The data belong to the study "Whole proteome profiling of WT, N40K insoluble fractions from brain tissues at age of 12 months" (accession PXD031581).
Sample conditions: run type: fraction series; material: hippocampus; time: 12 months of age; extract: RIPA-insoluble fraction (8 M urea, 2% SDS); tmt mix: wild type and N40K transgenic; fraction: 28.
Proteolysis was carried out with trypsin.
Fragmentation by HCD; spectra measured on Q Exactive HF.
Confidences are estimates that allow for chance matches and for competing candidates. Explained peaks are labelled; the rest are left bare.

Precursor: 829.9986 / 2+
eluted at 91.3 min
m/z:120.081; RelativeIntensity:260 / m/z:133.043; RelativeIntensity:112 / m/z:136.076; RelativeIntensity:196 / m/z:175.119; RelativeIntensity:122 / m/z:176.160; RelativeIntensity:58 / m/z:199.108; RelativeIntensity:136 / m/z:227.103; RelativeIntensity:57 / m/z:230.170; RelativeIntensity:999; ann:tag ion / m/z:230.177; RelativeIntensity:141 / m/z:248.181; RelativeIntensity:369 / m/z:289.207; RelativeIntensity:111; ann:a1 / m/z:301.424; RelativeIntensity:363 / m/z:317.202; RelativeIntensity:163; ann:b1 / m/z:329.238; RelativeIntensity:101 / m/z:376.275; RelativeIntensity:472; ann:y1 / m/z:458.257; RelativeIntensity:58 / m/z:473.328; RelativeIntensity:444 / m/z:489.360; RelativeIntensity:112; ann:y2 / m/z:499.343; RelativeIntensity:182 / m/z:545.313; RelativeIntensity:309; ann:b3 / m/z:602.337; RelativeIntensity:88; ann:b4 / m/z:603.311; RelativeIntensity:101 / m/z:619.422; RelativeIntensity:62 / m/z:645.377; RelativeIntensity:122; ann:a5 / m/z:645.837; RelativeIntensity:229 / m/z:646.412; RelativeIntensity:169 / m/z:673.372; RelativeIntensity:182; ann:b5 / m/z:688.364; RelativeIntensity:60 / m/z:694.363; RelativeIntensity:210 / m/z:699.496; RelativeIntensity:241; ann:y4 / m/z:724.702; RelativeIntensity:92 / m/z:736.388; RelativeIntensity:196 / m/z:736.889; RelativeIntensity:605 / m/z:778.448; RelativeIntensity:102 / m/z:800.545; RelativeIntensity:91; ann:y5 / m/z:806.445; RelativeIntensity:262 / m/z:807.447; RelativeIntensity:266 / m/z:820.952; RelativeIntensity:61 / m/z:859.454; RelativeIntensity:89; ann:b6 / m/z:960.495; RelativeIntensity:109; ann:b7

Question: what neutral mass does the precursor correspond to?
Applying (m/z − 1.00728) × 2 yields 1657.983 Da.

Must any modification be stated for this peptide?
Yes. Reportable: a TMT 6/10/11-plex tag on the N-terminus and a TMT 6/10/11-plex tag on K11.

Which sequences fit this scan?
  (tmt)-SLDGAWTPLLK(tmt) [confident, 99%]